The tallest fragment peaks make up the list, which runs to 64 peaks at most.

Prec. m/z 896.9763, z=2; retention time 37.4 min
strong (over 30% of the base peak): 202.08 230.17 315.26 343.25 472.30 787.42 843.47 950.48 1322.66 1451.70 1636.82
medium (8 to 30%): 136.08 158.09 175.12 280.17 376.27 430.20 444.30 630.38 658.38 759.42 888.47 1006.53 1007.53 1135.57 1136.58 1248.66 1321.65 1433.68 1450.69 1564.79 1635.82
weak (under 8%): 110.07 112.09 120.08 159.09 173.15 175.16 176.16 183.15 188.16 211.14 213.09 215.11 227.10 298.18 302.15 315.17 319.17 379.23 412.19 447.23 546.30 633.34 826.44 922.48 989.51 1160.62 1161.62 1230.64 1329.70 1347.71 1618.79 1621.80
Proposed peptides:
1) [TMT6plex]-IEWEYPLSVQSGR [99%]
Modified residues: a TMT 6/10/11-plex tag on the N-terminus
Formula: C79[13C]4H126N19[15N]O24
Calculated mass: 1791.9358 Da
Intensity explained: 64%
Bonds covered: 10 of 12
Neutral mass: 1791.938 Da
Order not fixed by the main ion series: P6-L7, S11-G12
Peak identities: imm(R-NH3) 112.09; imm(Y) 136.08; y1-NH3 158.09; imm(W) 159.09; y1 175.12; internal PL-CO 183.15; internal PL 211.14; y2-NH3 215.11; cleaved tag 230.17; internal PLS-H2O 280.17; internal PLS 298.18; y3-NH3 302.15; internal SVQ 315.17; a1 315.26; y3 319.17; b1 343.25; y4-NH3 430.20; a2 444.30; y4 447.23; b2 472.30; y5 546.30; a3 630.38; y6 633.34; b3 658.38; a4 759.42; b4 787.42; y8-NH3 826.44; y8 843.47; a5 922.48; b5 950.48; y9-NH3 989.51; y9 1006.53; y9 iso1 1007.53; y10 1135.57; b7 1160.62; y11 1321.65; y12 1450.69

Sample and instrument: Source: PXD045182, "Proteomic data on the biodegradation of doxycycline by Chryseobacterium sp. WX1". The sample under study is from Chryseobacterium sp. P567. Sample conditions: strain: WX1; material: cells; time: 24 h; medium: doxycycline degradation medium. The peptides come from proteins digested with trypsin. The mass spectrometer used was Orbitrap Exploris 480, with HCD as the fragmentation method.